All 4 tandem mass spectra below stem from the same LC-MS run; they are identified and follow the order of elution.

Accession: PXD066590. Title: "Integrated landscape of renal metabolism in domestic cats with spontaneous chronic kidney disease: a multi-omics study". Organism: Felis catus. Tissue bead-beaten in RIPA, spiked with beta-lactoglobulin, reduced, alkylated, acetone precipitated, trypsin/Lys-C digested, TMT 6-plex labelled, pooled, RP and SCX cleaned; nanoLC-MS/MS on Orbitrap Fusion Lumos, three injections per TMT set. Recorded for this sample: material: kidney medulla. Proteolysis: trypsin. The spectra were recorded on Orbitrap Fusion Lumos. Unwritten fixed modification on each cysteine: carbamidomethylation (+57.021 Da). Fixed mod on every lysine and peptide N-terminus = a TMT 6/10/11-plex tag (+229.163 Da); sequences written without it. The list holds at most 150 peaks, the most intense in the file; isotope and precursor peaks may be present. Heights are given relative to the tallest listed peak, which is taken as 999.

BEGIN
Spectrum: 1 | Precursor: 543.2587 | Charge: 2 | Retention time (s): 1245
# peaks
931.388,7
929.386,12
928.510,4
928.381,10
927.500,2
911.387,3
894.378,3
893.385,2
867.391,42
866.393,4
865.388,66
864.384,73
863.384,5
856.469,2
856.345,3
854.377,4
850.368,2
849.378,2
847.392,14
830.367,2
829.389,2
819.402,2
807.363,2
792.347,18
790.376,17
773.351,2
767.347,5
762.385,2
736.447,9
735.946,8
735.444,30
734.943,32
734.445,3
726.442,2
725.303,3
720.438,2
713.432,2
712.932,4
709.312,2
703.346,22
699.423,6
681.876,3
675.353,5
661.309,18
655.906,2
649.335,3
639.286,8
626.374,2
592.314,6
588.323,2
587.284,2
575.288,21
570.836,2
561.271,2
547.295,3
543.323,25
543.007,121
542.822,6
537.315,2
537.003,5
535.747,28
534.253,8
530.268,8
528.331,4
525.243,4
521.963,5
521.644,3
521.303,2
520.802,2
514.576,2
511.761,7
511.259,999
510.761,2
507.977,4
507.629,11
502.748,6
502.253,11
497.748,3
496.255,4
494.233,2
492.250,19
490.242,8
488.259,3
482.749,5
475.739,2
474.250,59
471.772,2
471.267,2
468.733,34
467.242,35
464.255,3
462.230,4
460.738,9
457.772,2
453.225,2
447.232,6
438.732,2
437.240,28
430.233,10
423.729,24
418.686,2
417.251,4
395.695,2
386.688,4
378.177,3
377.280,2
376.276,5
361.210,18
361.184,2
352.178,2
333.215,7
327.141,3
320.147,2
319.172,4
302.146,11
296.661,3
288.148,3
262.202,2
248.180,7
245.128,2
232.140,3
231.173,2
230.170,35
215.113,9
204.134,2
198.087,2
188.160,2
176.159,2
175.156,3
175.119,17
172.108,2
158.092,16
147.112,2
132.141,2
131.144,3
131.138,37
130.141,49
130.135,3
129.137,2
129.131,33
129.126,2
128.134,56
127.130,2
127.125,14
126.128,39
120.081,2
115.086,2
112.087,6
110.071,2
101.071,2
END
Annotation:
175.119: y_1 +R
232.140: y_2 +G
319.172: y_3 +S
447.232: y_4 +Q
725.303: y_6 +MM(ox)
361.210: b_1 +M
492.250: b_2 +M
639.286: b_3 +M(ox)
767.347: b_4 +Q
854.377: b_5 +S
911.387: b_6 +G
158.092: y_1-NH3
215.113: y_2-NH3
302.146: y_3-NH3
530.268: y_5-CH4SO
661.309: y_6-CH4SO
474.250: b_2-H2O
575.288: b_3-CH4SO
703.346: b_4-CH4SO
790.376: b_5-CH4SO
893.385: b_6-H2O
894.378: b_6-NH3
333.215: a_1
464.255: a_2
511.259: prec-CH4SO++
534.253: prec-H2O++
101.071: imm Q
112.087: imm R-NH3
230.170: cleaved tag
126.128: reporter ion
127.125: reporter ion
127.130: reporter ion
128.134: reporter ion
129.126: reporter ion
129.131: reporter ion
129.137: reporter ion
130.135: reporter ion
130.141: reporter ion
131.138: reporter ion
131.144: reporter ion
132.141: reporter ion isotope
231.173: cleaved tag isotope
511.761: prec-CH4SO++ isotope
Top hit: MMM(ox)QSGR
P(correct): 85%
Neutral mass: 1084.503 Da

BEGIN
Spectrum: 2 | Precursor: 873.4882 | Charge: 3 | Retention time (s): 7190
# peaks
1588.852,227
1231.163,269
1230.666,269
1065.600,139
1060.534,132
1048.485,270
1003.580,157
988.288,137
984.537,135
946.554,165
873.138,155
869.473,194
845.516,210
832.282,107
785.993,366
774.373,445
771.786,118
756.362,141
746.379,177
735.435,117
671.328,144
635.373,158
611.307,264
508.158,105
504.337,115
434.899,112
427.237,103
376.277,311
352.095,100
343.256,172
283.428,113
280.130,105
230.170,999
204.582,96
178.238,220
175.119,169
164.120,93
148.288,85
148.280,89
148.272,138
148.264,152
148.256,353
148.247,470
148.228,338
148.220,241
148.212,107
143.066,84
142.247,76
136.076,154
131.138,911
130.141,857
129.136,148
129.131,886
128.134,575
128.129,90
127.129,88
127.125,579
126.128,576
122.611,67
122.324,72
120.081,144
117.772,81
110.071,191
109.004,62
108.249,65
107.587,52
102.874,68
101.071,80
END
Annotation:
376.277: y_1 +K
504.337: y_2 +Q
635.373: y_3 +M
845.516: y_5 +PL
946.554: y_6 +T
1003.580: y_7 +G
785.993: y_10++ +PLK
1065.600: y_15++
1048.485: b_8
101.071: imm Q
230.170: cleaved tag
126.128: reporter ion
127.125: reporter ion
127.129: reporter ion
128.129: reporter ion
128.134: reporter ion
129.131: reporter ion
129.136: reporter ion
130.141: reporter ion
131.138: reporter ion
Top hit: SGDLGEMEPLKGTPLMQK
P(correct): 90%
Protein match: Catenin delta 1 (CTNND1, A0ABI8A073); Neutral mass: 2617.443 Da

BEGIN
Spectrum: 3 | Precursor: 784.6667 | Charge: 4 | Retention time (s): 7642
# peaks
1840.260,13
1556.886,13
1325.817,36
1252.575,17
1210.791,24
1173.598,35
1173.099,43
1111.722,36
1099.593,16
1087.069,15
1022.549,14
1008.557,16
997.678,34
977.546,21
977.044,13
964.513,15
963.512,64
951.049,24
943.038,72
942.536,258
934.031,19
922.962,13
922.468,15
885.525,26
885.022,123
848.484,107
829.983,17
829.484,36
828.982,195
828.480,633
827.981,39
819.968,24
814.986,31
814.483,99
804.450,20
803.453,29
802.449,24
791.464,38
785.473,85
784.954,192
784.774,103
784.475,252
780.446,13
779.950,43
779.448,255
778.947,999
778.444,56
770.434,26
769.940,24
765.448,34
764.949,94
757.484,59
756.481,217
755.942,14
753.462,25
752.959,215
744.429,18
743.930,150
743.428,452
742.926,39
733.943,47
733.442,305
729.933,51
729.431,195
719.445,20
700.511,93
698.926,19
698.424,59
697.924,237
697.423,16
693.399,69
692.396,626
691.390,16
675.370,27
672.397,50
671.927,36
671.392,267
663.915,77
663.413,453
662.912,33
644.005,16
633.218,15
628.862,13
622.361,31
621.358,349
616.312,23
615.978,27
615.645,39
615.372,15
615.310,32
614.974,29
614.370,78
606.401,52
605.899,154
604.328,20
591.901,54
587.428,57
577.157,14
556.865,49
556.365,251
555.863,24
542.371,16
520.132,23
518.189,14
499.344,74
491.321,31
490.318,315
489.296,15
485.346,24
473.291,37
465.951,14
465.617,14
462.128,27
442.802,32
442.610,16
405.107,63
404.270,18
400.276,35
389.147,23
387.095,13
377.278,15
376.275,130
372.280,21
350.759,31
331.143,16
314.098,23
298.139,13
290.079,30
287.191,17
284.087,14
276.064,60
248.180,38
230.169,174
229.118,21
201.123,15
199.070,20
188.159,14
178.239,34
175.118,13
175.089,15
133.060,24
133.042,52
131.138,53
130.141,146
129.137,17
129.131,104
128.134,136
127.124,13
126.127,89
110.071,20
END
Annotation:
376.275: y_1 +K
490.318: y_2 +N
621.358: y_3 +M
692.396: y_4 +A
791.464: y_5 +V
848.484: y_6 +G
963.512: y_7 +D
1252.575: y_9 +CE
587.428: b_1 +K
700.511: b_2 +I
350.759: b_2++
442.802: b_4++ +PS
997.678: b_5 +L
499.344: b_5++
1111.722: b_6 +N
556.365: b_6++
1210.791: b_7 +V
605.899: b_7++
1325.817: b_8 +D
663.413: b_8++
743.428: b_9++ +C
1556.886: b_10 +A
778.947: b_10++
828.480: b_11++ +V
885.022: b_12++ +L
942.536: b_13++ +D
1022.549: b_14++ +C
1087.069: b_15++ +E
1173.099: b_17++ +DG
473.291: y_2-NH3
604.328: y_3-NH3
675.370: y_4-NH3
769.940: b_10-H2O++
770.434: b_10-NH3++
819.968: b_11-NH3++
201.123: int SL
229.118: int LD
276.064: int DC
290.079: int CE
331.143: int CAV
387.095: int DCE-H2O
389.147: int LDC
405.107: int DCE
462.128: int CEDG
518.189: int LDCE
520.132: int DCED
133.042: imm C(cam)
230.169: cleaved tag
126.127: reporter ion
127.124: reporter ion
128.134: reporter ion
129.131: reporter ion
129.137: reporter ion
130.141: reporter ion
131.138: reporter ion
377.278: y_1 isotope
491.321: y_2 isotope
556.865: b_6++ isotope
606.401: b_7++ isotope
622.361: y_3 isotope
663.915: b_8++ isotope
693.399: y_4 isotope
743.930: b_9++ isotope
744.429: b_9++ 2nd isotope
779.448: b_10++ isotope
779.950: b_10++ 2nd isotope
780.446: b_10++ 3rd isotope
828.982: b_11++ isotope
829.484: b_11++ 2nd isotope
829.983: b_11++ 3rd isotope
885.525: b_12++ isotope
943.038: b_13++ isotope
964.513: y_7 isotope
1173.598: b_17++ isotope
Top hit: KIPSLNVDCAVLDCEDGVAMNK
P(correct): 99%
Protein match: Citramalyl-CoA lyase (CLYBL, A0ABI7WN51); Neutral mass: 3134.638 Da

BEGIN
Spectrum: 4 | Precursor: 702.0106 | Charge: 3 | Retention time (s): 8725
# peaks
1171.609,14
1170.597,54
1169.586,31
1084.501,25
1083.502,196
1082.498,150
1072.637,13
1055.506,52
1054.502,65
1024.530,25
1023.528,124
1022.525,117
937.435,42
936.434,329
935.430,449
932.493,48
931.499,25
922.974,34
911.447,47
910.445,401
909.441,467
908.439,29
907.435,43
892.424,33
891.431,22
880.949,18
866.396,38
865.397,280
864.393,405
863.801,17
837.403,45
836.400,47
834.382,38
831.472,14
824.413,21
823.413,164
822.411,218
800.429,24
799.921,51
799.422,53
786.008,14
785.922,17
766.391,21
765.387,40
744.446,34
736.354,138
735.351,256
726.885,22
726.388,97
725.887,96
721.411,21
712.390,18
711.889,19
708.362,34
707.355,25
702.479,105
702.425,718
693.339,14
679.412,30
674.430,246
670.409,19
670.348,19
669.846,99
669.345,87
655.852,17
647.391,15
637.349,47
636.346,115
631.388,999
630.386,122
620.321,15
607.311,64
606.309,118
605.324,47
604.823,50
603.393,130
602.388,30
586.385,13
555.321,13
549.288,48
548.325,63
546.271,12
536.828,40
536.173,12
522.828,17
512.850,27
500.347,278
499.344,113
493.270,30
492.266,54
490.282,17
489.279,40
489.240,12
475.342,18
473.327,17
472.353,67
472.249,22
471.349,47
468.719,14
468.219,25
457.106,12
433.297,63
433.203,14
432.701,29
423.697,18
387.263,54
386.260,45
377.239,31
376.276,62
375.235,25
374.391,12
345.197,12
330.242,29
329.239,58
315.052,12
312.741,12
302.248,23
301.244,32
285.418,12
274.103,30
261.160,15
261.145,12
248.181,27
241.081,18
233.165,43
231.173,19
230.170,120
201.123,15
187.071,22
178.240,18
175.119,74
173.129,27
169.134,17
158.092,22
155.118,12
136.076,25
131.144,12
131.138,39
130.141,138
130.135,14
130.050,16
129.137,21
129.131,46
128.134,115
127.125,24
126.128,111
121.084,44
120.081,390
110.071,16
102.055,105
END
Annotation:
175.119: y_1 +R
375.235: y_3 +SL
489.279: y_4 +N
636.346: y_5 +F
765.387: y_6 +E
822.411: y_7 +G
909.441: y_8 +S
1022.525: y_9 +I
1169.586: y_10 +F
377.239: b_1 +F
492.266: b_2 +D
549.288: b_3 +G
606.309: b_4 +G
735.351: b_5 +E
864.393: b_6 +E
935.430: b_7 +A
1082.498: b_8 +F
158.092: y_1-NH3
472.249: y_4-NH3
891.431: y_8-H2O
707.355: a_5
836.400: a_6
907.435: a_7
1054.502: a_8
173.129: int IS-CO
187.071: int GE
201.123: int IS
233.165: int FI-CO
261.160: int FI
274.103: int SGE
102.055: imm E
120.081: imm F
230.170: cleaved tag
126.128: reporter ion
127.125: reporter ion
128.134: reporter ion
129.131: reporter ion
129.137: reporter ion
130.135: reporter ion
130.141: reporter ion
131.138: reporter ion
131.144: reporter ion
121.084: imm F isotope
231.173: cleaved tag isotope
490.282: y_4 isotope
493.270: b_2 isotope
607.311: b_4 isotope
637.349: y_5 isotope
736.354: b_5 isotope
766.391: y_6 isotope
823.413: y_7 isotope
824.413: y_7 2nd isotope
837.403: a_6 isotope
865.397: b_6 isotope
866.396: b_6 2nd isotope
908.439: a_7 isotope
910.445: y_8 isotope
911.447: y_8 2nd isotope
936.434: b_7 isotope
937.435: b_7 2nd isotope
1023.528: y_9 isotope
1024.530: y_9 2nd isotope
1055.506: a_8 isotope
1083.502: b_8 isotope
1084.501: b_8 2nd isotope
Top hit: FDGGEEAFISGEFNSLR
P(correct): 99%
Protein match: 2,4-dienoyl-CoA reductase 1 (NADK, A0ABI7YMC4); Neutral mass: 2103.010 Da